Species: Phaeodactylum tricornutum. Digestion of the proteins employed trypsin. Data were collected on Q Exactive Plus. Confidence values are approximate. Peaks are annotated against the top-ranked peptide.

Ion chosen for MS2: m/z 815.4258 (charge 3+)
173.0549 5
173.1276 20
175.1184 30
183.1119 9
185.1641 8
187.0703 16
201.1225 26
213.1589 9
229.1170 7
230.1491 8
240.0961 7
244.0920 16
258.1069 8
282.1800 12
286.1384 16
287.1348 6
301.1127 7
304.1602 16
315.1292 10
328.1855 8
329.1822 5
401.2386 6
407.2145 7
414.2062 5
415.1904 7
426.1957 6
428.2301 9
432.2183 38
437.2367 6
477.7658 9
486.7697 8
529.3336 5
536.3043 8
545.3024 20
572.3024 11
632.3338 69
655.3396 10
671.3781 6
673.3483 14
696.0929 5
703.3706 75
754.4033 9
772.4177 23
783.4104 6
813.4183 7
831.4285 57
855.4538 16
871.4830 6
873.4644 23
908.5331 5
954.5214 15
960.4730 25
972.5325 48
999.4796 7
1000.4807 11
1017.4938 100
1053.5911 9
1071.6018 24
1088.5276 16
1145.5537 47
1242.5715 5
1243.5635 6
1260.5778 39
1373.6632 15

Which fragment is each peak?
{"y1 +R": 175.1184, "y2 +E": 304.1602, "y3 +Q": 432.2183, "y4 +I": 545.3024, "y5 +S": 632.3338, "y6 +A": 703.3706, "y7 +Q": 831.4285, "y8 +E": 960.4730, "y9 +G": 1017.4938, "y10 +A": 1088.5276, "y11 +G": 1145.5537, "y12 +D": 1260.5778, "y13 +L": 1373.6632, "b2 +VT": 201.1225, "b4 +VT": 401.2386, "b5 +K": 529.3336, "b7 +NE": 772.4177, "b8 +T": 873.4644, "b8++": 437.2367, "b9 +V": 972.5325, "b9++": 486.7697, "b10 +V": 1071.6018, "b10++": 536.3043, "y2-NH3": 287.1348, "y3-H2O": 414.2062, "y3-NH3": 415.1904, "y7-H2O": 813.4183, "y7-H2O++": 407.2145, "y9-H2O": 999.4796, "y12-H2O": 1242.5715, "b2-H2O": 183.1119, "b3-H2O": 282.1800, "b7-H2O": 754.4033, "b8-H2O": 855.4538, "b8-H2O++": 428.2301, "b9-H2O": 954.5214, "b9-H2O++": 477.7658, "b10-H2O": 1053.5911, "a2": 173.1276, "internal DG": 173.0549, "internal VL-CO": 185.1641, "internal GE": 187.0703, "internal VL": 213.1589, "internal LD": 229.1170, "internal TK": 230.1491, "internal EQ-H2O": 240.0961, "internal NE": 244.0920, "internal EQ": 258.1069, "internal LDG": 286.1384, "internal DGAG": 301.1127, "internal GEQ": 315.1292, "internal VLD": 328.1855, "internal SIQ": 329.1822}

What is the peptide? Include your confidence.
VTVTKNETVVLDGAGEQASIQER
Estimated confidence: high
Other possibilities: none in contention

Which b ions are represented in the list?
b2, b4, b5, b7, b8, b9 and b10.

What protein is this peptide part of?
Mitochondria-targeted chaperonin (CPN60_1, B7FQ72), residues 347 to 369.

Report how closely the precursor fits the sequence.
The mass error is +0.1 ppm, as the calculated m/z is 815.4258.